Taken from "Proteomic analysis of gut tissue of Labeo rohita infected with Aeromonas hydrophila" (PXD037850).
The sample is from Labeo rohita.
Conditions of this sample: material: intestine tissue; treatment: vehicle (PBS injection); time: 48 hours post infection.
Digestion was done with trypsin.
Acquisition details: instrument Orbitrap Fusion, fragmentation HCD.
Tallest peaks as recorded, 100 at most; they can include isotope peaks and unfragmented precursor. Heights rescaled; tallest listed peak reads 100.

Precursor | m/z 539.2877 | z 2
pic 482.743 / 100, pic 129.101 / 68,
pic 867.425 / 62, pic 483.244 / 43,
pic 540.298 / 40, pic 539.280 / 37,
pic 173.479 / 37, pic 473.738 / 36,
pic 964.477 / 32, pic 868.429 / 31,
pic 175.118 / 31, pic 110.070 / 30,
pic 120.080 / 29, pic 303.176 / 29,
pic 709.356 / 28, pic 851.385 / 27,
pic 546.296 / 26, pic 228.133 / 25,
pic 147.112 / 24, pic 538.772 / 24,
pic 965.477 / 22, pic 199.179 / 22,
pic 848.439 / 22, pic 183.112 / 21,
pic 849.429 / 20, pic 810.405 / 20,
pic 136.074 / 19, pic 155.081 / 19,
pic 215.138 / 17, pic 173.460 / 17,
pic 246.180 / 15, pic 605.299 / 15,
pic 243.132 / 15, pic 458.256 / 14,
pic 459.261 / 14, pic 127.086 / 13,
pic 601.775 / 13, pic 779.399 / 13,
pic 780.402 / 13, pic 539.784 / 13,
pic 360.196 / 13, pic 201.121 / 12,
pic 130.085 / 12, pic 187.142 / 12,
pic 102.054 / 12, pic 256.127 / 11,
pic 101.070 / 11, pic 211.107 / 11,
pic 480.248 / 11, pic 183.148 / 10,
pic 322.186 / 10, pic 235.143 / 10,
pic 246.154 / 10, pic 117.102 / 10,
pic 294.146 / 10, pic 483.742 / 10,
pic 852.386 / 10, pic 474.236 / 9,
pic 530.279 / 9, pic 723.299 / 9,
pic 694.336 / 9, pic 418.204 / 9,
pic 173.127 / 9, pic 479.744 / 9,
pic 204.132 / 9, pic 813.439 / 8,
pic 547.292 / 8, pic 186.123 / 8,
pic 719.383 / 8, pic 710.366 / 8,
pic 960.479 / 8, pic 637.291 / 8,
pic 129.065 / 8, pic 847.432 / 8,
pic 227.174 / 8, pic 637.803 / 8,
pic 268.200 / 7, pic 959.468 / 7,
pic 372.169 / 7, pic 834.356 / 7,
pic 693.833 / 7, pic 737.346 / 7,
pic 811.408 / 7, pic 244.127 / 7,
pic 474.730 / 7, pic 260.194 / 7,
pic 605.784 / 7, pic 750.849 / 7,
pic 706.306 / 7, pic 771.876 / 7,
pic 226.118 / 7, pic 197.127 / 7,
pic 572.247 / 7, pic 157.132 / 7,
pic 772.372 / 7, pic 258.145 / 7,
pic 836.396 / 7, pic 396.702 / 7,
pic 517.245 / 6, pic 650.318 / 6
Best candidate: IPGTYSVGQR
Confidence: very strong, 99%
Modified residues: none
Calculated mass: 1076.5615 Da
Mass error: -0.6 ppm
Share of listed intensity explained: 39%
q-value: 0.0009
Observed mass: 1076.561 Da
Stretches of unproven order: S6-V7
Fragment assignments:
y1 175.12
y2 303.18
y3 360.20
y5 546.30
y6 709.36
y7 810.41
y8 867.43
y9 964.48
y9 2+ 482.74
y7-H2O 2+ 396.70
y9-H2O 2+ 473.74
a2 183.15
prec-H2O 2+ 530.28
prec 2+ 539.28
SVG-H2O internal 226.12
SVG internal 244.13
PGT internal 256.13
imm Q 101.07
imm Y 136.07
y9-H2O 2+ M+1 474.24
y9 2+ M+1 483.24
y9 2+ M+2 483.74
prec 2+ M+1 539.78
y7 M+1 811.41
y8 M+1 868.43
y9 M+1 965.48